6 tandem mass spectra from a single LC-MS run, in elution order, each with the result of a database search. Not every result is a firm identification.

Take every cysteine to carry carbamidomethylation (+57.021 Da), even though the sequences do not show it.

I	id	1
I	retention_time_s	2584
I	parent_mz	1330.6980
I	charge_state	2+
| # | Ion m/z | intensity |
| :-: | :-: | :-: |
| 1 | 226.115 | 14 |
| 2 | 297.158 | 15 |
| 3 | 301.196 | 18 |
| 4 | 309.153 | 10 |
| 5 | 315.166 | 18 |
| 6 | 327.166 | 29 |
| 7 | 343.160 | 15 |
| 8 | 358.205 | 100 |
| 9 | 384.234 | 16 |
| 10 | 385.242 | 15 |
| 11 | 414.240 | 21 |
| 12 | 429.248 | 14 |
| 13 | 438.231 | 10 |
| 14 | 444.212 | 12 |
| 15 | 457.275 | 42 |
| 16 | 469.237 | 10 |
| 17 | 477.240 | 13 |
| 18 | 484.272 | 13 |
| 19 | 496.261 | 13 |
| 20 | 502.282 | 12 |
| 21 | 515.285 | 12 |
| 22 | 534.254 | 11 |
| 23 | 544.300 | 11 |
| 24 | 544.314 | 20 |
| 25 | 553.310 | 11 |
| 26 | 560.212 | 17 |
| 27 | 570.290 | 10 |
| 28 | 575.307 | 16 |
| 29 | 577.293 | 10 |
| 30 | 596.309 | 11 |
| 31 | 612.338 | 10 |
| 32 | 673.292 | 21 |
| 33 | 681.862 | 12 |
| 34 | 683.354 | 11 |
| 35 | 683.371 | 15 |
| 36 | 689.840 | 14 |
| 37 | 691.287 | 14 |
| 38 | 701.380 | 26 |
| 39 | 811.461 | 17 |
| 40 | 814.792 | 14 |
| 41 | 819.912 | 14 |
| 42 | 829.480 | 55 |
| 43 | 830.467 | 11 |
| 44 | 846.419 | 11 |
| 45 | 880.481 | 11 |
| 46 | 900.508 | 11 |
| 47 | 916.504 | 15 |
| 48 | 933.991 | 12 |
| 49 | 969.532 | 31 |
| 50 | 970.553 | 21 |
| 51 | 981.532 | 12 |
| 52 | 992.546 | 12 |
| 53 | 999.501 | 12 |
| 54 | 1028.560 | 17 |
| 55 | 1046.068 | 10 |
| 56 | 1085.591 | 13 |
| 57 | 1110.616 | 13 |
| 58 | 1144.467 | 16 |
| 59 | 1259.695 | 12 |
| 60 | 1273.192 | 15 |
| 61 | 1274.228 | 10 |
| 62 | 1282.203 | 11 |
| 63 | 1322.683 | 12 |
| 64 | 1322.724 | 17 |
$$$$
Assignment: LSVGAVSSKPTTPTIAT[+79.9663]PQTVSVPNK
Confidence in the match: 25%
Competing matches: LSVGAVSSKPTT[+79.9663]PTIATPQTVSVPNK (15%); LSVGAVSSKPTTPT[+79.9663]IATPQTVSVPNK (10%); LSVGAVSSKPT[+79.9663]TPTIATPQTVSVPNK (5%); something else (45%)
Marked peaks for the first candidate: 358.205 -> y(3); 457.275 -> y(4); 544.314 -> y(5); 969.532 -> y(9); 701.380 -> b(8); 829.480 -> b(9); 846.419 -> b(17)²⁺; 683.371 -> b(8)-H2O; 811.461 -> b(9)-H2O; 1110.616 -> b(12)-H2O; 309.153 -> internal PQT-H2O; 315.166 -> internal SVGA; 327.166 -> internal PQT

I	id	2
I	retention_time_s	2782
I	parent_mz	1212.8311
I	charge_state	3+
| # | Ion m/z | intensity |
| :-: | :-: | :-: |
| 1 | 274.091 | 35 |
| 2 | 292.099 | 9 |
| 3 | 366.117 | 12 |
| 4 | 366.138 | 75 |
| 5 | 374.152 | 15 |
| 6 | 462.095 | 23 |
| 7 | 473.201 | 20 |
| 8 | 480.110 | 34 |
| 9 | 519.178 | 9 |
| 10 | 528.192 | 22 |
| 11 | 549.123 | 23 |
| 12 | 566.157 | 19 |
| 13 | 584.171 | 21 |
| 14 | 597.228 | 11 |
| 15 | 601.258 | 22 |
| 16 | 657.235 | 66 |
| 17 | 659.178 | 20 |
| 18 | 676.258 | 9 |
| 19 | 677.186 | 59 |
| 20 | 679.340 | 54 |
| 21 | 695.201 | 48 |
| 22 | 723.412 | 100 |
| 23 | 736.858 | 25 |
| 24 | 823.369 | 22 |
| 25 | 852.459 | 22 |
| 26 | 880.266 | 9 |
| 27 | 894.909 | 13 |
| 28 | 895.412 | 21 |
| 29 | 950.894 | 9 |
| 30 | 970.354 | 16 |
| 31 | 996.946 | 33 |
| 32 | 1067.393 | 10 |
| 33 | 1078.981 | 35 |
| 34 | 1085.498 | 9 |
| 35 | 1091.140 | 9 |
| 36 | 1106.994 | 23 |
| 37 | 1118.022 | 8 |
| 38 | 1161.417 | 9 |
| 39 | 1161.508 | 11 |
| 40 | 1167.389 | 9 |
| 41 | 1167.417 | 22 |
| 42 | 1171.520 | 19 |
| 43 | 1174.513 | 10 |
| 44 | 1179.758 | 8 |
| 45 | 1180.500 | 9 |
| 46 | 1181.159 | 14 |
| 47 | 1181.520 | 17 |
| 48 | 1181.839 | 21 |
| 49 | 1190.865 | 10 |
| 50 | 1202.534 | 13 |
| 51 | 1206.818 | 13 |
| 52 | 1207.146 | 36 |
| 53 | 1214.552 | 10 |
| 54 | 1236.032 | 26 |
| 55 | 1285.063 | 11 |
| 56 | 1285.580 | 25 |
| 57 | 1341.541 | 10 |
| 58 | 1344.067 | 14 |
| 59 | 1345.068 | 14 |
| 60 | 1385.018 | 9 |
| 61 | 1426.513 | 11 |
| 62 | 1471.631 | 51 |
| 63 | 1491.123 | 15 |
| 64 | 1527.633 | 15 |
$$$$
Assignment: [-17.0265]-QGS[+79.9663]GSSQPM[+15.9949]EVQEGYGFGSGDDPYSSAEPHVSGVK
Confidence in the match: 45%
Competing matches: [-17.0265]-QGSGS[+79.9663]SQPM[+15.9949]EVQEGYGFGSGDDPYSSAEPHVSGVK (40%)
From protein: Transcription intermediary factor 1-beta (TRIM28, Q13263) | Location: 435-469 | Organism: Homo sapiens
Marked peaks for the first candidate: 723.412 -> y(7); 852.459 -> y(8); 679.340 -> y(13)²⁺; 736.858 -> y(14)²⁺; 894.909 -> y(18)²⁺; 996.946 -> y(20)²⁺; 1106.994 -> y(22)²⁺; 1171.520 -> y(23)²⁺; 1285.063 -> y(25)²⁺; 1471.631 -> y(28)²⁺; 480.110 -> b(5); 695.201 -> b(7); 1167.389 -> b(11); 462.095 -> b(5)-H2O; 549.123 -> b(6)-H2O; 597.228 -> b(7)-H3PO4; 677.186 -> b(7)-H2O; 970.354 -> b(10)-H3PO4; 1206.818 -> precursor-H2O³⁺; 1207.146 -> precursor-NH3³⁺; 601.258 -> internal PM[+15.9949]EVQ; 895.412 -> y(18)²⁺ M+1

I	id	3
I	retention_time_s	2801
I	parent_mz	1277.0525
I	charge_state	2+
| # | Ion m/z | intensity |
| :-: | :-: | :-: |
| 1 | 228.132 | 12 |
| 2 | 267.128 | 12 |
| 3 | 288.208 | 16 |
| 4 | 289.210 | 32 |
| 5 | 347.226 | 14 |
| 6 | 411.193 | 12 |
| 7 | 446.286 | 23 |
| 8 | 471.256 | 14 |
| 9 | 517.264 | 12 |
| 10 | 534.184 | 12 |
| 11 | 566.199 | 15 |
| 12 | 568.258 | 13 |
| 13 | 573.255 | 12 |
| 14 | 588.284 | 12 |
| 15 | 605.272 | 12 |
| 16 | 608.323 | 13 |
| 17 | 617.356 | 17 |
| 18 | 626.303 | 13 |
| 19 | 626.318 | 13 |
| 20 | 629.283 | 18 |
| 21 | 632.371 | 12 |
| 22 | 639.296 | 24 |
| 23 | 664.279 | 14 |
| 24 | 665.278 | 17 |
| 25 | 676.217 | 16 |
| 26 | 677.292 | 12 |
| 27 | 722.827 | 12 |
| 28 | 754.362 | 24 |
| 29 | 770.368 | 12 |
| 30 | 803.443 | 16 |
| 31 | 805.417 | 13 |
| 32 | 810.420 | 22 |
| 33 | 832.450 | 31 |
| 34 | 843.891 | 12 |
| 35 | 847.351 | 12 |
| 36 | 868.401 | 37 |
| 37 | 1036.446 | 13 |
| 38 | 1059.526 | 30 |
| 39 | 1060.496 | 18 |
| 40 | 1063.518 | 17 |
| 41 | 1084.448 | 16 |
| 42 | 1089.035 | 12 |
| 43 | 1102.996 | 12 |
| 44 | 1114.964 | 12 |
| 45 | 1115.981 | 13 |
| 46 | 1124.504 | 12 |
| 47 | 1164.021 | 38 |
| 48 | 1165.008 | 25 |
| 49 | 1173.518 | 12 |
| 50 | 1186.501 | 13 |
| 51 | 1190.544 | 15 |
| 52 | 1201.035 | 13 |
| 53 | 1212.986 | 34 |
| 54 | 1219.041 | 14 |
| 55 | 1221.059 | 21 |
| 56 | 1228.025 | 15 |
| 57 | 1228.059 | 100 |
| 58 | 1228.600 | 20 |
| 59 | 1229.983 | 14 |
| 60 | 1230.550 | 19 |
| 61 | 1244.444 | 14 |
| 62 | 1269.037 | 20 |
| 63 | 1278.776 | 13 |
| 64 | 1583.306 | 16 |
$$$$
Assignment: KPPAACAGDMADAAS[+79.9663]PCSVVNDLR
Confidence in the match: 60%
Competing matches: something else (40%)
Marked peaks: 288.208 -> y(2); 517.264 -> y(4); 1059.526 -> y(9); 1212.986 -> y(23)²⁺; 868.401 -> b(9); 1164.021 -> y(23)-H3PO4²⁺; 1084.448 -> b(22)-H3PO4²⁺; 1228.059 -> precursor-H3PO4²⁺; 568.258 -> internal PPAACA

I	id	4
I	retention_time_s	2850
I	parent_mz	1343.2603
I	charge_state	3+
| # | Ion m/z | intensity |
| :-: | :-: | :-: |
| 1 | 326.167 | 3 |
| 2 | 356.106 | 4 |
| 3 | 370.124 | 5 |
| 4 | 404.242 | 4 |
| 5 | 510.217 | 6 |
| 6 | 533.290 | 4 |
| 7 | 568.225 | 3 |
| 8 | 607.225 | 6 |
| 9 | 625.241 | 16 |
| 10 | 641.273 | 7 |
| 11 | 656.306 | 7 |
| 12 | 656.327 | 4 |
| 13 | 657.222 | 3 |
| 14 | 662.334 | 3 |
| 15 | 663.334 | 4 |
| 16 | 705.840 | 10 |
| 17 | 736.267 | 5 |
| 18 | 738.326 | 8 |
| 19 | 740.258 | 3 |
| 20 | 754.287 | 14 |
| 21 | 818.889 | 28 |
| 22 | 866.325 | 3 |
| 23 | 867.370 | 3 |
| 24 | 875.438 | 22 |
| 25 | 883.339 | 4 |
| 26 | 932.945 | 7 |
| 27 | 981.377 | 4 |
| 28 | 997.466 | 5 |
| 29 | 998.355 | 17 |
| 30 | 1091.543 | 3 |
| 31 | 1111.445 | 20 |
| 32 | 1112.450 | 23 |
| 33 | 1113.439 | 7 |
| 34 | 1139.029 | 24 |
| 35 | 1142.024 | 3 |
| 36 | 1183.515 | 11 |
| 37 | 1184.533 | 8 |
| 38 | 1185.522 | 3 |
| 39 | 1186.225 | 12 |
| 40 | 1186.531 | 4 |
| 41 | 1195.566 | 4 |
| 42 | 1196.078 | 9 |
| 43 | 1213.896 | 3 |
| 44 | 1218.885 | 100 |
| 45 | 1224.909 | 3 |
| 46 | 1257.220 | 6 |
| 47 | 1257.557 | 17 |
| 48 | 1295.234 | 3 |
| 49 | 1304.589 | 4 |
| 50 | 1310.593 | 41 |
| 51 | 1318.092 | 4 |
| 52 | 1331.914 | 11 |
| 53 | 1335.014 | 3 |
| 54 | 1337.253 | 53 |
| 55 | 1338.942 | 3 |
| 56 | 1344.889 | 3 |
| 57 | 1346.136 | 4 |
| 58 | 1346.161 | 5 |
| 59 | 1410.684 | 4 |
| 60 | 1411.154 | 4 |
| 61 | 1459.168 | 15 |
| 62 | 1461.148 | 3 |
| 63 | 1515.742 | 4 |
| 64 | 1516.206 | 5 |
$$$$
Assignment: EEDPPGEEDLPGEEDLPGEEDLPEVKPKS[+79.9663]EEEGSLK
Confidence in the match: 90%
Modifications: phosphorylation on S29 | Precursor mass error: +1.8 ppm | Intensity explained: 76% | Bonds covered: 19 of 35 | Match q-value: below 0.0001 | From protein: Carbonic anhydrase 9 (CA9, Q16790) | Location: 74-109 | Organism: Homo sapiens | Residues whose order the peaks leave open: P11-D15, P17-E19, P23-E24, P27-E30, E32-K36
Marked peaks: 533.290 -> y(5); 662.334 -> y(6); 1183.515 -> y(10); 656.306 -> y(11)²⁺; 1410.684 -> y(12); 705.840 -> y(12)²⁺; 818.889 -> y(14)²⁺; 875.438 -> y(15)²⁺; 932.945 -> y(16)²⁺; 997.466 -> y(17)²⁺; 1139.029 -> y(20)²⁺; 1195.566 -> y(21)²⁺; 1459.168 -> y(26)²⁺; 1218.885 -> y(33)³⁺; 1257.220 -> y(34)³⁺; 568.225 -> b(5); 625.241 -> b(6); 754.287 -> b(7); 883.339 -> b(8); 998.355 -> b(9); 1111.445 -> b(10); 356.106 -> b(3)-H2O; 607.225 -> b(6)-H2O; 736.267 -> b(7)-H2O; 1310.593 -> precursor-H3PO4³⁺; 1337.253 -> precursor-H2O³⁺; 326.167 -> internal DLP; 510.217 -> internal PPGEE; 641.273 -> internal PGEEDL; 1112.450 -> b(10) M+1; 1257.557 -> y(34)³⁺ M+1

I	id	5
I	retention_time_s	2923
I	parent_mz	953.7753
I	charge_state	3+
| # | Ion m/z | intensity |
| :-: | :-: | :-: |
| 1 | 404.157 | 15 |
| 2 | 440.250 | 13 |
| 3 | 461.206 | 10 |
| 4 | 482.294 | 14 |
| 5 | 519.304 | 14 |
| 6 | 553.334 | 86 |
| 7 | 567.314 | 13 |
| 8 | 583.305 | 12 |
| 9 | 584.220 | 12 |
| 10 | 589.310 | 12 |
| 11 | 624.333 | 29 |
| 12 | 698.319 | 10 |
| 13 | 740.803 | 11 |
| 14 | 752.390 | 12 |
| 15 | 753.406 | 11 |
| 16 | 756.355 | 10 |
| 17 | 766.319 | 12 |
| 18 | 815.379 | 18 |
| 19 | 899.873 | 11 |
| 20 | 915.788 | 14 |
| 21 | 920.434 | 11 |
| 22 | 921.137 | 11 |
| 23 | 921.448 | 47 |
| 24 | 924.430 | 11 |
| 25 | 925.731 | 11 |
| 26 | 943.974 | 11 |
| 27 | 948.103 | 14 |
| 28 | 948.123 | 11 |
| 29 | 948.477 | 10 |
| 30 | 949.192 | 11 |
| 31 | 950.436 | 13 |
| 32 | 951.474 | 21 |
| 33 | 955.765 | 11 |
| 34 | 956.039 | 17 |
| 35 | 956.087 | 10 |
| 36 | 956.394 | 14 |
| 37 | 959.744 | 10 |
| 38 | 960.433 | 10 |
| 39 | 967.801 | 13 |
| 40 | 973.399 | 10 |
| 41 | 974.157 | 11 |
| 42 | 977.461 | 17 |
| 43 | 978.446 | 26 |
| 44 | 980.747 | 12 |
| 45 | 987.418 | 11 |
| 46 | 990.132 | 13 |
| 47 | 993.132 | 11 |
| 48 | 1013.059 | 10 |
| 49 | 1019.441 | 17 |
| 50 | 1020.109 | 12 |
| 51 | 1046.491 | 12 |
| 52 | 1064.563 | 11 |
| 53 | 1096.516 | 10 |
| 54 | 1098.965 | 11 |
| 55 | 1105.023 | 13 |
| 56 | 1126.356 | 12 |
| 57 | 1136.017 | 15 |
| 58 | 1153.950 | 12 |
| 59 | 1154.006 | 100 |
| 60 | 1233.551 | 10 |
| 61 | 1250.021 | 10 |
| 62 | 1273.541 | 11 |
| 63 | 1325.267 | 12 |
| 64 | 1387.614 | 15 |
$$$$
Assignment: APASLLPPAPEHS[+79.9663]PPSSPLT[+79.9663]QPPEGPK
Confidence in the match: 35%
Competing matches: APASLLPPAPEHS[+79.9663]PPSS[+79.9663]PLTQPPEGPK (25%); APASLLPPAPEHSPPSS[+79.9663]PLT[+79.9663]QPPEGPK (15%); APASLLPPAPEHSPPS[+79.9663]SPLT[+79.9663]QPPEGPK (5%); something else (20%)
Marked peaks for the first candidate: 624.333 -> y(6); 752.390 -> y(7); 1046.491 -> y(9); 756.355 -> y(14)²⁺; 1154.006 -> y(21)²⁺; 440.250 -> b(5); 553.334 -> b(6); 815.379 -> b(16)²⁺; 899.873 -> y(16)-NH3²⁺; 1105.023 -> y(21)-H3PO4²⁺; 921.137 -> precursor-H3PO4³⁺; 948.103 -> precursor-NH3³⁺; 482.294 -> internal PASLL

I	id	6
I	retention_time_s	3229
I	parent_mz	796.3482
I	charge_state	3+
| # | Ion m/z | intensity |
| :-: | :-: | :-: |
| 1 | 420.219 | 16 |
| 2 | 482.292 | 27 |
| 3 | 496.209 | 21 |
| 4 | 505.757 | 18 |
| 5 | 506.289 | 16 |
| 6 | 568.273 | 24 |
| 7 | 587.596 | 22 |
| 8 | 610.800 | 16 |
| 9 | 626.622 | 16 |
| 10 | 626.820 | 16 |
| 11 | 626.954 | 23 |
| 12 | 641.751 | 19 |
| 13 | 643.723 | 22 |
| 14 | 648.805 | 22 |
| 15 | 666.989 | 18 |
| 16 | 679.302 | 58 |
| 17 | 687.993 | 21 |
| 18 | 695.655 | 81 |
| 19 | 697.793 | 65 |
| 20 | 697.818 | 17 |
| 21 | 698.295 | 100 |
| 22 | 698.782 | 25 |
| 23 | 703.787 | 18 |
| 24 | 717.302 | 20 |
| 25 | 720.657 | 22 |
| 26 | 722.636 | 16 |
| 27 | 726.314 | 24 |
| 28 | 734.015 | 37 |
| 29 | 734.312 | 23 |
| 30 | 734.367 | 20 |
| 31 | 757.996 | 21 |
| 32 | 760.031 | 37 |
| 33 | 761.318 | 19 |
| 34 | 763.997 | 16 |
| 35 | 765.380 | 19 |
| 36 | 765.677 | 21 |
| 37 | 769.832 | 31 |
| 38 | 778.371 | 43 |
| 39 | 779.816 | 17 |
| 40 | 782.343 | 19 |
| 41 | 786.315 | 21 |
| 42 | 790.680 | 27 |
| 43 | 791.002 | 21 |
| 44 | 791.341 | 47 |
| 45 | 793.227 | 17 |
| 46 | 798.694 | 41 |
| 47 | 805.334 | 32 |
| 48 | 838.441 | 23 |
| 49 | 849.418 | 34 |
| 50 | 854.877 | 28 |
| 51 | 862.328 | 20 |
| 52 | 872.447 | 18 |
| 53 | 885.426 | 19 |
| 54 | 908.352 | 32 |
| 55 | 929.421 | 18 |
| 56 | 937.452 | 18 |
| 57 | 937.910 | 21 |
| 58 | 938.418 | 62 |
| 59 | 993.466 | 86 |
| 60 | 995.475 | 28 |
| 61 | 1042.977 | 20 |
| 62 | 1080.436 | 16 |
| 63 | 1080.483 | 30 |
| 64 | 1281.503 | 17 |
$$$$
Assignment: RSS[+79.9663]DPLGDTASNLGSAVDELM[+15.9949]R
Confidence in the match: 55%
Competing matches: RS[+79.9663]SDPLGDTASNLGSAVDELM[+15.9949]R (30%); something else (15%)
From protein: E3 ubiquitin-protein ligase HUWE1 (HUWE1, Q7Z6Z7) | Location: 647-668 | Organism: Homo sapiens
Marked peaks for the first candidate: 679.302 -> y(5); 778.371 -> y(6); 849.418 -> y(7); 993.466 -> y(9); 610.800 -> y(11)²⁺; 908.352 -> b(8); 1080.436 -> b(10); 1281.503 -> b(12); 697.793 -> b(13)²⁺; 726.314 -> b(14)²⁺; 769.832 -> b(15)²⁺; 805.334 -> b(16)²⁺; 854.877 -> b(17)²⁺; 872.447 -> y(8)-CH4SO; 648.805 -> b(13)-H3PO4²⁺; 717.302 -> b(14)-H2O²⁺; 761.318 -> b(15)-NH3²⁺; 790.680 -> precursor-NH3³⁺; 698.295 -> b(13)²⁺ M+1

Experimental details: Organism(s): Homo sapiens. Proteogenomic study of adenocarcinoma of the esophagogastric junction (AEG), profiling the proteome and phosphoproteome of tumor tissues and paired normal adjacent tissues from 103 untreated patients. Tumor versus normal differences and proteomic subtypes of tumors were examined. Protease for the digest: trypsin. Analysis was carried out on autoflex.